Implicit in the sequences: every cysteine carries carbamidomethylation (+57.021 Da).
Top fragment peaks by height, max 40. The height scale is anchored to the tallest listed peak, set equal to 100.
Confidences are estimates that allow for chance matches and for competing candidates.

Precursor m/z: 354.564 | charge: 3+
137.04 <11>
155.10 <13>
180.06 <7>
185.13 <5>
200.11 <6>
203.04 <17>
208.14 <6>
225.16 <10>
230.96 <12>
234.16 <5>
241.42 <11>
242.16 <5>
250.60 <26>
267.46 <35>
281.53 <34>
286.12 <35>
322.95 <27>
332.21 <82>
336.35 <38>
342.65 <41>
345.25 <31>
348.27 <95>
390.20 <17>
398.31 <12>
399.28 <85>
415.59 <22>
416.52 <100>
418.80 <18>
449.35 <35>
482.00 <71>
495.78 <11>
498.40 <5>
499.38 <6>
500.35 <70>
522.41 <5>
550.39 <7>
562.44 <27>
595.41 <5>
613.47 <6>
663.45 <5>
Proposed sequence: AK[Label:13C(6)15N(2)]LQITLTR[Label:13C(6)15N(4)]
How sure: very high, 99%
Alternative assignments: none found
PTMs: a heavy SILAC label on K2 and a heavy SILAC label on R9
Molecular formula: C34[13C]12H86N8[15N]6O13
Bond coverage: 7 of 8
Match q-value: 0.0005
Protein match: Large ribosomal subunit protein uL30 (rpmD, A6QJ74)
Position in protein: 2-10
Observed mass: 1060.670 Da
Order not fixed by the main ion series: L3-Q4
What each peak is:
185.13: y1
200.11: y3 2+
208.14: b2
225.16: b4 2+
250.60: y4 2+
281.53: b5 2+
286.12: y2
332.21: b6 2+
399.28: y3
418.80: y7-H2O 2+
449.35: b4
495.78: y8 2+
500.35: y4
562.44: b5
595.41: y5-H2O
613.47: y5
663.45: b6

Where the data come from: Source species: Staphylococcus aureus subsp. aureus str. Newman. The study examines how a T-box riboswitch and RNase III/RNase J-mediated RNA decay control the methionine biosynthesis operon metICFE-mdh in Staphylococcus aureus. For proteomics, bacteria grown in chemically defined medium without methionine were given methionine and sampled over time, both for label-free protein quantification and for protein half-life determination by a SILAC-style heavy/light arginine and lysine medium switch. The sample: strain: Newman; material: cells; medium: chemically defined medium without methionine; treatment: methionine addition after methionine deprivation; dose: 10 mM methionine. Peptides were produced with trypsin as the protease. Fragment m/z values are accurate only to about 0.5.